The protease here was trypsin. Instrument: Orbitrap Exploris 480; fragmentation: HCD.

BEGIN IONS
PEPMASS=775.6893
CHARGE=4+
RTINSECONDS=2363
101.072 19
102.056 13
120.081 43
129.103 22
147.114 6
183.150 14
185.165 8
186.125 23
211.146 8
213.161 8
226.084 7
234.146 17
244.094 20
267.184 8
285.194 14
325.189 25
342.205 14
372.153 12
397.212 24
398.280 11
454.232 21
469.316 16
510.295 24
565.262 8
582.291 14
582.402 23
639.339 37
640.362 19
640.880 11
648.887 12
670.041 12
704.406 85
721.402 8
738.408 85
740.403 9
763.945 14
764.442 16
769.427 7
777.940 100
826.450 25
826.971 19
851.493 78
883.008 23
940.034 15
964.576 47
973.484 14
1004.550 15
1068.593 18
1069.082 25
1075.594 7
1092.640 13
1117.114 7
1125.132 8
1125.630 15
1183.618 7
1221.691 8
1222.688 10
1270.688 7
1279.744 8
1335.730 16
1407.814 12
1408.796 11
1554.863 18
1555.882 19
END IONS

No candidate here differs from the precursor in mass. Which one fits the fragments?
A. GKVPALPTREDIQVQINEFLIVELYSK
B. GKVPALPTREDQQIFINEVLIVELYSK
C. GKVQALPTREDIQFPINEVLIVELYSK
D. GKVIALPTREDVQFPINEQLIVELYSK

Answer: D, GKVIALPTREDVQFPINEQLIVELYSK.

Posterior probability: 0.99
Fragment annotation: 101.072 [immonium Q] | 102.056 [immonium E] | 120.081 [immonium F] | 129.103 [y1-H2O] | 147.114 [y1] | 183.150 [internal LP-CO] | 185.165 [internal VI-CO] | 186.125 [b2] | 211.146 [internal LP] | 213.161 [internal VI] | 226.084 [internal NE-H2O] | 234.146 [y2] | 244.094 [internal NE] | 267.184 [b3-H2O] | 285.194 [b3] | 325.189 [internal PIN] | 342.205 [internal IVE] | 372.153 [internal NEQ] | 397.212 [y3] | 398.280 [b4] | 454.232 [internal PINE] | 469.316 [b5] | 510.295 [y4] | 582.291 [internal PINEQ] | 582.402 [b6] | 639.339 [y5] | 670.041 [b18 3+] | 704.406 [b13 2+] | 738.408 [y6] | 769.427 [b14-NH3 2+] | 777.940 [b14 2+] | 851.493 [y7] | 883.008 [b16 2+] | 940.034 [b17 2+] | 964.576 [y8] | 1004.550 [b18 2+] | 1068.593 [b19 2+] | 1092.640 [y9] | 1125.132 [b20 2+] | 1125.630 [b20 2+ iso1] | 1221.691 [y10] | 1222.688 [b22-NH3 2+] | 1279.744 [b12] | 1335.730 [y11] | 1407.814 [b13] | 1554.863 [b14]